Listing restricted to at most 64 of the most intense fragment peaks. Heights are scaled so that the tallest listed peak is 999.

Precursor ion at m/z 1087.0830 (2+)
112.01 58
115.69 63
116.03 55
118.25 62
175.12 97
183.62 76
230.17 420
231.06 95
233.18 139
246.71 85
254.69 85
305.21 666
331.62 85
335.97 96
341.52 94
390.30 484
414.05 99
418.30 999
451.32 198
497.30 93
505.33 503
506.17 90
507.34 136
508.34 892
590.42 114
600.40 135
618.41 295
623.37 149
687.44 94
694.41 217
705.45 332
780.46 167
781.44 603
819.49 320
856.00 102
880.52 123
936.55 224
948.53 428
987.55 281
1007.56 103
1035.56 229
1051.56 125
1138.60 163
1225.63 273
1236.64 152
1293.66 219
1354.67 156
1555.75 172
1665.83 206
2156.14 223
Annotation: b1 (418.30), y2 (508.34), cleaved tag (305.21), y5 (781.44), b2 (505.33), a1 (390.30), b6 (948.53), b4 (705.45), b5 (819.49), b3 (618.41), y10 (1225.63), b7 (1035.56), b10 (1293.66), y4 (694.41), b14 (1665.83), y1 (451.32), y13 (1555.75), y9 (1138.60), y11 (1354.67), b9 (1236.64), y3 (623.37), b3-H2O (600.40), y8 (1051.56), a3 (590.42), b4-H2O (687.44)
Peptide: (tmtpro)-ISLSNESSNGVSAN(deam)GK(tmtpro)
Estimated confidence: very strong, 99%
Not ruled out: none
PTMs: a TMTpro tag on the N-terminus, deamidation on N14 and a TMTpro tag on K16
Formula: C78[13C]14H155N21[15N]4O34
Theoretical neutral mass: 2172.1519 Da
Precursor error: -0.2 ppm
Explained intensity: 72%
Bonds covered: 15 of 15
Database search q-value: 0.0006
From protein: Glycogen phosphorylase, liver form (Pygl, Q9ET01)
Position in protein: 835-850
Precursor neutral mass: 2172.151 Da
Residues whose order the peaks leave open: none

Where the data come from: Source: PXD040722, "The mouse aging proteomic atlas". The sample under study is from Mus musculus. Sample conditions: strain: C57BL/6J; genotype: wild type; mixed in run: ages 6, 15, 24 and 30 months. Cleavage enzyme: trypsin. Measured on Orbitrap Fusion Lumos.